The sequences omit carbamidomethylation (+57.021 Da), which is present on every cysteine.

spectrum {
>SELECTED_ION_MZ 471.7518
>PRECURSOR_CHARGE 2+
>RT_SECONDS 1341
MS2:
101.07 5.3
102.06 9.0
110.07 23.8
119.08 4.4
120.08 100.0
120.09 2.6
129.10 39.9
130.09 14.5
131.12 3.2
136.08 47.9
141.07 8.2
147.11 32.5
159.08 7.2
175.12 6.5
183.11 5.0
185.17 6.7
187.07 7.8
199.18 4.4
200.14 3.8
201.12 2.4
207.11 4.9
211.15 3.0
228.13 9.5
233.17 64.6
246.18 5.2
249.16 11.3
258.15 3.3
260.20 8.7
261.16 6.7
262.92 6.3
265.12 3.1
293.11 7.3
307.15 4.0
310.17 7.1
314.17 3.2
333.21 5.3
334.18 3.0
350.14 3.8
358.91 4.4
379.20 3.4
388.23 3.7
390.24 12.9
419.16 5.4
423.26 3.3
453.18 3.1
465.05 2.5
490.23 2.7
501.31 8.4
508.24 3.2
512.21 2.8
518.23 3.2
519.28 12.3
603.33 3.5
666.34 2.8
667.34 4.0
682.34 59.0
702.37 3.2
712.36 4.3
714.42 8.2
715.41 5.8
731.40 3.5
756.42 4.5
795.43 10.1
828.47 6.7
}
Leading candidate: FIYEGSVK
Conf.: near certain, 99%
Modifications: none | Calculated mass: 941.4858 Da | Mass error: +3.4 ppm | Bonds covered: 7 of 7 | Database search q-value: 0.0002
Ions assigned:
y1: 147.11
y2: 246.18
y3: 333.21
y4: 390.24
y5: 519.28
y6: 682.34
y7: 795.43
b2: 261.16
y1-H2O: 129.10
y1-NH3: 130.09
a2: 233.17
int EG-CO: 159.08
int EG: 187.07
int YE-CO: 265.12
int YE: 293.11
int YEG: 350.14
imm(E): 102.06
imm(F): 120.08
imm(Y): 136.08

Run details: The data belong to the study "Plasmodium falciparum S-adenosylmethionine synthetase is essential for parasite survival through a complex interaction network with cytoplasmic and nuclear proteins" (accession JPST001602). Digestion: trypsin. Fragmented by HCD.